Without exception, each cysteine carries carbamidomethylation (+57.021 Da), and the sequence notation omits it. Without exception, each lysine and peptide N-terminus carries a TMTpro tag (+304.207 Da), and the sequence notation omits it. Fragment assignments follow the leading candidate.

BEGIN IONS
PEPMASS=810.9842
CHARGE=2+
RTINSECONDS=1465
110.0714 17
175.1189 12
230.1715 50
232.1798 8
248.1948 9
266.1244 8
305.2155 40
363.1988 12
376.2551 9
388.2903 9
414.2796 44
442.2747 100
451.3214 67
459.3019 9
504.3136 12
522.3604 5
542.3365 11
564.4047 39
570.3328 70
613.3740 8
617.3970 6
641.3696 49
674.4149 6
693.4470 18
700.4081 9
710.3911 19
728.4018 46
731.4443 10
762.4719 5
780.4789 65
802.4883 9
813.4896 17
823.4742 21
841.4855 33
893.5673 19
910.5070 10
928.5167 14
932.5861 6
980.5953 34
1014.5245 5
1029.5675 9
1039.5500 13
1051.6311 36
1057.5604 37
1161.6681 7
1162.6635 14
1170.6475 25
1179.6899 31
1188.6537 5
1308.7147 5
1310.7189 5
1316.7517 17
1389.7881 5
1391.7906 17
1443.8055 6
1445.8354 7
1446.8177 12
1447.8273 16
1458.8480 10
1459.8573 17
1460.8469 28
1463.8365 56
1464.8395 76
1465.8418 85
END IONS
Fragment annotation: 451.32 y1 +K, 564.40 y2 +L, 693.45 y3 +E, 780.48 y4 +S, 893.57 y5 +I, 980.60 y6 +S, 1051.63 y7 +A, 1179.69 y8 +Q, 442.27 b1 +H, 570.33 b2 +Q, 641.37 b3 +A, 728.40 b4 +S, 841.49 b5 +I, 928.52 b6 +S, 1057.56 b7 +E, 1170.65 b8 +L, 762.47 y4-H2O, 1162.66 y8-NH3, 710.39 b4-H2O, 823.47 b5-H2O, 910.51 b6-H2O, 1039.55 b7-H2O, 414.28 a1, 542.34 a2, 613.37 a3, 700.41 a4, 813.49 a5, 1029.57 a7, 110.07 immonium H, 305.22 cleaved tag
Match: HQASISELK [almost certain, 99%]
Theoretical neutral mass: 1619.9492 Da
Explained intensity: 62%
Bond coverage: 8 of 8
Protein match: Band 4.1-like protein 2 (EPB41L2, O43491)
Location: 644-652
Protein's organism: Homo sapiens
Stretches of unproven order: none

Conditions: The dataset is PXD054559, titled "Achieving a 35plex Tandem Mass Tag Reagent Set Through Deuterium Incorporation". Sample from Homo sapiens. Conditions of this sample: material: cells. The protein sample was treated with trypsin for digestion. Spectra were acquired by HCD fragmentation.